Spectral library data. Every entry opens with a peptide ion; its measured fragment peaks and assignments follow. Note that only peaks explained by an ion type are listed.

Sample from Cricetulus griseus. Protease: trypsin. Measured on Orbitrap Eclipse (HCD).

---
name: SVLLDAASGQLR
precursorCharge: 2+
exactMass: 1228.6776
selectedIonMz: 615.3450
peak_mz: [143.08,159.08,159.11,169.10,175.12,187.11,199.18,227.18,282.18,300.19,342.20,560.31,702.39,817.42,930.50,1043.59]
rel: [5.8,4.0,53.9,14.9,11.4,58.1,24.0,10.5,4.9,47.2,14.7,28.0,42.8,100.0,50.0,31.0]
label: ["int. AA","int. AS","a2","b2-H2O","y1","b2","int. LL-CO","int. LL","b3-H2O","b3","int. LLD","y5","y7","y8","y9","y10"]
Confidence: 0.99

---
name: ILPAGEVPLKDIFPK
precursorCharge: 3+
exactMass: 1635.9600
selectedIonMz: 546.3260
peak_mz: [199.18,226.12,226.15,227.18,244.17,258.11,286.14,355.16,454.23,470.94,479.29,528.83,619.34,621.86,657.38,705.90,714.42,747.43,957.57]
rel: [65.4,7.4,7.5,19.9,43.7,8.3,7.3,26.7,21.1,100.0,19.3,8.1,13.7,24.7,28.1,43.8,17.7,9.0,40.8]
label: ["a2","int. PAG","y2-H2O","b2","y2","int. AGE","int. GEV","int. PAGE","int. PAGEV","y13+++","y8++","y9++","y5","y11++","y12++","y13++","int. PLKDIF","y6","y8"]
Confidence: 0.99